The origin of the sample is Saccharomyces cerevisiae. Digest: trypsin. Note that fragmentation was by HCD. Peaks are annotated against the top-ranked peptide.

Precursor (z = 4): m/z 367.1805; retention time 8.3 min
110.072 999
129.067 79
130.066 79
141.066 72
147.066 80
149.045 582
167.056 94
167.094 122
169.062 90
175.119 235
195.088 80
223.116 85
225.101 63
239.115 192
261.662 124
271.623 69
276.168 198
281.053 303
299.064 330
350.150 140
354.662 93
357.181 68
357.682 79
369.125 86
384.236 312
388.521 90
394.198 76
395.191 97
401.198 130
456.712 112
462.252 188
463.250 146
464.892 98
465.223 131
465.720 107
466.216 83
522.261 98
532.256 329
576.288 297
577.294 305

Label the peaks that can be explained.
mz,ion
175.119,y1
276.168,y2
462.252,y3
576.288,y4
357.181,y5 2+
465.223,y7 2+
223.116,y3-NH3 2+
456.712,y7-NH3 2+
169.062,b2-NH3
110.072,immonium H

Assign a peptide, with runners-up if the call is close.
GQTHIESHNWTR
Reliability: 0.99
Other candidates: nothing close

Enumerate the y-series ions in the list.
y1, y2, y3, y4, y5 and y7.

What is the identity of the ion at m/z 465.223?
That's y7 2+ at m/z 465.223, in other words the last 7 residues (ESHNWTR), charge 2+.